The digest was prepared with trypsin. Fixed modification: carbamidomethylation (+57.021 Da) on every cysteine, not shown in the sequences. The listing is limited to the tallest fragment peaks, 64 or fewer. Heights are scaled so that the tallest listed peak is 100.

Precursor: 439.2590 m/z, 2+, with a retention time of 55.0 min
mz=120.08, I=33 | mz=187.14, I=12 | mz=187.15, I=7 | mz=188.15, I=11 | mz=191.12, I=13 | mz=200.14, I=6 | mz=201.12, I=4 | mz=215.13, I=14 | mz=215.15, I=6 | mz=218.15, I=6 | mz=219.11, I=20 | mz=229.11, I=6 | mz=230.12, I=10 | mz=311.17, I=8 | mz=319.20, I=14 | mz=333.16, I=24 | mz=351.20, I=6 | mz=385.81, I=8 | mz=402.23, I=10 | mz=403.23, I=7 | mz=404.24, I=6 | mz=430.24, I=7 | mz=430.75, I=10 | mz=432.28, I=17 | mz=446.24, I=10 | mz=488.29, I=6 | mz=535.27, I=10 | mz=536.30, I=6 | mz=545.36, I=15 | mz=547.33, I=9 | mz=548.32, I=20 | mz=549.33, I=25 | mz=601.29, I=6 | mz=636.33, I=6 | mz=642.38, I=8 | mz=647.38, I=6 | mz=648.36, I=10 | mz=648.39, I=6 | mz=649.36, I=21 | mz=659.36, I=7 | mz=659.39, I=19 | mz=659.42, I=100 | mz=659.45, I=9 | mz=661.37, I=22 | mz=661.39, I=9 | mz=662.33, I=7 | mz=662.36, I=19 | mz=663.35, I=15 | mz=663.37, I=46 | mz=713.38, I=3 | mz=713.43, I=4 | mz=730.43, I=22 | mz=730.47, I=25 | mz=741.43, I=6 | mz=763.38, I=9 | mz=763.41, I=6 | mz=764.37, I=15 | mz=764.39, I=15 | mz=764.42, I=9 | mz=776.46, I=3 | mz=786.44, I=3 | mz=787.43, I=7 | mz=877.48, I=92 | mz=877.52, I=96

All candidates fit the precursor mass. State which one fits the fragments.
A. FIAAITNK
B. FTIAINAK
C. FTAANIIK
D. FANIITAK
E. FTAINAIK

The answer is D.

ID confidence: 98%
Labelled peaks: 120.08 is imm F; 191.12 is a2; 201.12 is y2-NH3; 218.15 is y2; 219.11 is b2; 319.20 is y3; 333.16 is b3; 430.75 is p-NH3++; 432.28 is y4; 446.24 is b4; 545.36 is y5; 642.38 is y6-NH3; 659.42 is y6; 713.43 is y7-NH3; 877.52 is p